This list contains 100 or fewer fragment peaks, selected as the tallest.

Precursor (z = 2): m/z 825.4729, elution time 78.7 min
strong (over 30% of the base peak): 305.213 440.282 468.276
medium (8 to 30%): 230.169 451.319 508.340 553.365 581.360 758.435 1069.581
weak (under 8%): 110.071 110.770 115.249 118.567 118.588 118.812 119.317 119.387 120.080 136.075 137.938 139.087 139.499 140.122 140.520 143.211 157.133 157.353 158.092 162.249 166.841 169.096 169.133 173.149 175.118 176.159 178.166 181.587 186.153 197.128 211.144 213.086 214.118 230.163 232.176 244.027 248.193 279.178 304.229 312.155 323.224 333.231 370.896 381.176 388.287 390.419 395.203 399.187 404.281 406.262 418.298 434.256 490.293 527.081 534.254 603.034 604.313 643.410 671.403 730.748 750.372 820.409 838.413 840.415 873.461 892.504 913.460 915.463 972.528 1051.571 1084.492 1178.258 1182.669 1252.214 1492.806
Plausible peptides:
  (+304.21)-YIPVDSYGK(+304.21), very strong, 99%
Matched intensity: 64%
Backbone bonds with an ion: 8 of 8
From protein: GDP-fucose protein O-fucosyltransferase 4 (Fut11, Q8BHC9)
Position in protein: 230-238
Explained peaks:
136.075  imm. Y
169.133  internal PV-CO
197.128  internal PV
211.144  internal IP
305.213  intact tag
312.155  internal PVD
399.187  internal PVDS
440.282  a1
451.319  y1
468.276  b1
508.340  y2
553.365  a2
581.360  b2
671.403  y3
758.435  y4
873.461  y5
892.504  b5
972.528  y6
1051.571  y7-H2O
1069.581  y7
1182.669  y8

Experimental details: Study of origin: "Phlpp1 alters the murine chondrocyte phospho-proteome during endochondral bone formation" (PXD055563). Organism: Mus musculus. The sample: material: chondrocytes; extract: total protein (unenriched); fraction: 11. The protein sample was treated with trypsin for digestion. The data come from Orbitrap Fusion Lumos.